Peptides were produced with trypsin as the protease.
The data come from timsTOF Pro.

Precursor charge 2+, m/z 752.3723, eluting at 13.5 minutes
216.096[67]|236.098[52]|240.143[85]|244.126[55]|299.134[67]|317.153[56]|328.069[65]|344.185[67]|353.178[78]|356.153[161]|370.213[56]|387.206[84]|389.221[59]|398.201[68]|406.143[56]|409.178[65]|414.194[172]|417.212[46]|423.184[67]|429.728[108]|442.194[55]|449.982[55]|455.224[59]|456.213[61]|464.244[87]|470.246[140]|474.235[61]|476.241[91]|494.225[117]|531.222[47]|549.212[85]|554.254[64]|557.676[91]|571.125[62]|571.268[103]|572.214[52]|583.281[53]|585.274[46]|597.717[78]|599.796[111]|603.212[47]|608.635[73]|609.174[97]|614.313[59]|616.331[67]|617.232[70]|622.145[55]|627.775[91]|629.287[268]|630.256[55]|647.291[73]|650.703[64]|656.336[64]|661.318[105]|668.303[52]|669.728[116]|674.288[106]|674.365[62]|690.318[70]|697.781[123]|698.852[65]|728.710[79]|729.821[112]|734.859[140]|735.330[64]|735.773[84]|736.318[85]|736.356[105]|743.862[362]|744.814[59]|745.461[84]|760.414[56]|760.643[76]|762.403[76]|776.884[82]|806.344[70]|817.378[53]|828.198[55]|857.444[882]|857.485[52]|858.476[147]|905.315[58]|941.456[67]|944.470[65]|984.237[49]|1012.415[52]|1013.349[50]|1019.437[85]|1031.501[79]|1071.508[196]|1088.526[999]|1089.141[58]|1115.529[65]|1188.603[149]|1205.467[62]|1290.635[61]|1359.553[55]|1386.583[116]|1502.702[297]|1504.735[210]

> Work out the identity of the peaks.
616.331 y5, 857.444 y8, 944.470 y9, 1031.501 y10, 1088.526 y11, 216.096 b2, 647.291 b7, 1115.529 b12, 656.336 y6-NH3, 1071.508 y11-NH3, 299.134 b3-H2O, 398.201 b4-H2O, 455.224 b5-H2O, 456.213 b5-NH3, 629.287 b7-H2O, 630.256 b7-NH3, 743.862 p-NH3++, 244.126 int. VGS, 356.153 int. PSGN, 583.281 int. PSGNLN

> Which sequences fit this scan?
TNTVGSSPSGNLNQK (confidence 0.99)